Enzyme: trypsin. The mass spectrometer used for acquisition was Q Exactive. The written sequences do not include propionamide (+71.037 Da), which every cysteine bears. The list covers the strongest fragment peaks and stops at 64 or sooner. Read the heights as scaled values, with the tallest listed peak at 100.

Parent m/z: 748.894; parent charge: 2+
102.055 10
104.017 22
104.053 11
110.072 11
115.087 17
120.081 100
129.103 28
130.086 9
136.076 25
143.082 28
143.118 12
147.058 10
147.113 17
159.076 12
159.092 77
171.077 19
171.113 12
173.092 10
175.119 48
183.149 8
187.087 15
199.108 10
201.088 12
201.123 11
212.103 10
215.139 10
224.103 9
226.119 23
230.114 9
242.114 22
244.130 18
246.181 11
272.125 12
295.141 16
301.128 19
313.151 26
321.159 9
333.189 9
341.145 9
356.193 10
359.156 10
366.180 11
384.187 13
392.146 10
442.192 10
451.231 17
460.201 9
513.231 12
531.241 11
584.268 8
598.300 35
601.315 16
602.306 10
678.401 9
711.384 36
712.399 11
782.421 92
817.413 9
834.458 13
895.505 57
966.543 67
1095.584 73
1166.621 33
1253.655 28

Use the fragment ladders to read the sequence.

The precursor has m/z 748.894 and charge 2+, which gives a neutral mass of 1495.773 Da.

y series, C-terminal end first, starting from the mass of water plus a proton (19.018):
y1 175.119: +156.101 = R
y3 451.231: +276.112 = a gap that may be E + F (this step gives no order)
y4 598.300: +147.069 = F
y5 711.384: +113.084 = L/I
y6 782.421: +71.037 = A
y7 895.505: +113.084 = L/I
y8 966.543: +71.038 = A
y9 1095.584: +129.041 = E
y10 1166.621: +71.037 = A
y11 1253.655: +87.034 = S
MH+ - last y ion: 243.13 = a gap that may be D + K, or R + S (this step gives no order)

Series: b; read from: N-terminus; start: a proton (1.007):
b2 143.082: +142.075 = possibly A + A
b3 244.130: +101.048 = T
b ion 531.241: +287.111 = a gap that may be C(+71.04) + L/I, or T + W (this step gives no order)

That gives {142.075}TSAEALALF{276.112}R; these steps do not settle the rest. L = Leu or Ile.

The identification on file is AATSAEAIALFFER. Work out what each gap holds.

The gap of 142.075 is AA, calculated 142.074.
The gap of 276.112 is FE, calculated 276.111.
Whole peptide: calculated 1495.767 Da, measured 1495.773.

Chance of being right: 0.99
Fragment annotation: 175.119 is y1 +R, 451.231 is y3 +FE, 598.300 is y4 +F, 711.384 is y5 +L, 782.421 is y6 +A, 895.505 is y7 +I, 966.543 is y8 +A, 1095.584 is y9 +E, 1166.621 is y10 +A, 1253.655 is y11 +S, 143.082 is b2 +AA, 244.130 is b3 +T, 531.241 is b6 +SAE, 226.119 is b3-18, 313.151 is b4-18, 384.187 is b5-18, 513.231 is b6-18, 584.268 is b7-18, 115.087 is a2, 159.076 is internal SA, 173.092 is internal AT, 201.088 is internal AE, 272.125 is internal AEA, 359.156 is internal SAEA, 102.055 is imm E, 120.081 is imm F